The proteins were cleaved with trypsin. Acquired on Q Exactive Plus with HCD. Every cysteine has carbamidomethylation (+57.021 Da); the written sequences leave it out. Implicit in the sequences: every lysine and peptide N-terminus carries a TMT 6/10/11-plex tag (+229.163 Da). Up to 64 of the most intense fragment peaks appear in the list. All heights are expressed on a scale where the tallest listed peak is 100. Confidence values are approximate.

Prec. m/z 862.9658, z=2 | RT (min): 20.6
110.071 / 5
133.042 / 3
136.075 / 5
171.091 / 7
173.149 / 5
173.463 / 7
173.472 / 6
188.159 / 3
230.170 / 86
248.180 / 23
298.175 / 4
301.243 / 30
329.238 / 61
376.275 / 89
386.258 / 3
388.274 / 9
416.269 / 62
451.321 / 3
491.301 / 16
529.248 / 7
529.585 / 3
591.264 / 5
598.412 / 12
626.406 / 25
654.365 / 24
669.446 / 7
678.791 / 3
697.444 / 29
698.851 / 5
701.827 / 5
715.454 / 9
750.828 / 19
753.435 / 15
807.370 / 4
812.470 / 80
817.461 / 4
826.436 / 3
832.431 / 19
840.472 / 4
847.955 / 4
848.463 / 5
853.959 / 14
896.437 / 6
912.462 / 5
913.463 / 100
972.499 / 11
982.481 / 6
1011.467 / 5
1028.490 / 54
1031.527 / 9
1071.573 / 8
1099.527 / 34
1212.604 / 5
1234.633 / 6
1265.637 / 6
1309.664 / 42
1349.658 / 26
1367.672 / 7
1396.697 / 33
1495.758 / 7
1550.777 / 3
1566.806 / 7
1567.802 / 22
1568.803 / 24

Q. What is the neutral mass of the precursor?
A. Neutral mass = 2 × (m/z − 1.00728) = 1723.917 Da.

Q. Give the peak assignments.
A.
133.042: imm. C(cam)
136.075: imm. Y
230.170: whole tag
298.175: int. SPI
301.243: a1
329.238: b1
376.275: y1
388.274: a2
416.269: b2
491.301: y2
598.412: a4
626.406: b4
654.365: y3
669.446: a5
697.444: b5
698.851: y10^2
753.435: y4
812.470: b6
853.959: p-H2O^2
896.437: y5-NH3
913.463: y5
972.499: b7
1011.467: y6-NH3
1028.490: y6
1071.573: b8
1099.527: y7
1212.604: y8
1234.633: b9
1309.664: y9
1349.658: b10
1396.697: y10

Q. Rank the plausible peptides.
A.
1. VSPIAN(deam)CVYDK	firm

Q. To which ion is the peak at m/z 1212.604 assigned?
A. That's y8 at m/z 1212.604, in other words the last 8 residues (IANCVYDK), charge 1+.

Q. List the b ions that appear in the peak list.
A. b1, b2, b4, b5, b6, b7, b8, b9 and b10.

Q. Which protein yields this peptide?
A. Altered inheritance of mitochondria protein 41 (AIM41, G0S860, Chaetomium thermophilum), residues 182 to 192.